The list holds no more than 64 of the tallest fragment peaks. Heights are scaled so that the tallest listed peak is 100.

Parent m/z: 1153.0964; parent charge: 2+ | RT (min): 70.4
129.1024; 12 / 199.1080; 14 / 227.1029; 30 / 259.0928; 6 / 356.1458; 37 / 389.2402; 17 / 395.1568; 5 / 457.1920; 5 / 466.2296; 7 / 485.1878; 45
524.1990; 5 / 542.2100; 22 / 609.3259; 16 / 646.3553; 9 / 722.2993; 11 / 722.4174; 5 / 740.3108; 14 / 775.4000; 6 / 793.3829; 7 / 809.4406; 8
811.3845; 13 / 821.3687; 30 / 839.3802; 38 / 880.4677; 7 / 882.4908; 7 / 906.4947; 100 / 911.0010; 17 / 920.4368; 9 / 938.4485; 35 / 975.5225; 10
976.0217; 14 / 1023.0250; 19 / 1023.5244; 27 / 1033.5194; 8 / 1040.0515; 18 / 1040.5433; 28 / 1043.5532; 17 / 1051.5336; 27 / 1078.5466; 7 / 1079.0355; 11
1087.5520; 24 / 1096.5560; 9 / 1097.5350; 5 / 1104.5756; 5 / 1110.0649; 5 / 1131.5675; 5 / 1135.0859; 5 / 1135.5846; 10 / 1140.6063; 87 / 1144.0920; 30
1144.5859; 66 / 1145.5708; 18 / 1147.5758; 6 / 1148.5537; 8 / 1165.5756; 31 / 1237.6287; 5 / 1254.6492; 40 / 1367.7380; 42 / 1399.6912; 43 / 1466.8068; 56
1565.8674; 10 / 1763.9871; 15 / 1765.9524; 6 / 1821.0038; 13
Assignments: 199.11 a2, 227.10 b2, 259.09 int EE, 356.15 b3, 389.24 y3, 457.19 a4, 485.19 b4, 524.20 b5-H2O, 542.21 b5, 609.33 y5, 646.36 int PSLGYK, 722.30 b7-H2O, 740.31 b7, 809.44 y7, 811.38 a8, 821.37 b8-H2O, 839.38 b8, 882.49 y16++, 906.49 y8, 911.00 y17++, 920.44 b9-H2O, 938.45 b9, 975.52 y18++, 976.02 y18++ M+1, 1023.03 b19++, 1023.52 b19++ M+1, 1033.52 b10-H2O, 1040.05 y19++, 1043.55 y9, 1051.53 b10, 1078.55 b20-H2O++, 1079.04 b20-NH3++, 1087.55 b20++, 1104.58 y20++, 1140.61 y10, 1144.09 p-H2O++, 1144.59 p-NH3++, 1147.58 b11-H2O, 1148.55 b11-NH3, 1165.58 b11, 1237.63 y11-NH3, 1254.65 y11, 1367.74 y12, 1399.69 b13, 1466.81 y13, 1565.87 y14, 1763.99 y16, 1821.00 y17
Interpretation: PEEEGPTVVLNPHPSLGYKEI
Certainty: 0.99
Chemical formula: C104H161N25O34; Precursor mass error: +6.3 ppm; Matched intensity: 89%; Bond coverage: 17 of 20; Protein match: Chromogranin-A (CHGA, P10645); Protein positions: 245-265; Protein's organism: Homo sapiens; Observed mass: 2304.178 Da; Residues the ladder does not order: P6-T7, S15-L16, G17-Y18

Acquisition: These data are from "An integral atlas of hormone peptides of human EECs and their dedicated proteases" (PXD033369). Species of origin: Homo sapiens. Lysates: urea lysis, methanol/chloroform peptide extraction; supernatants acidified. Reduction/alkylation, Oasis HLB SPE. Nano-LC C18 (Poroshell 50 cm), 95 min gradient, Orbitrap Exploris 480 DDA, stepped HCD. Recorded for this sample: genotype: wild type. The experiment did not involve protease digestion of the sample. Note that the instrument was Orbitrap Exploris 480.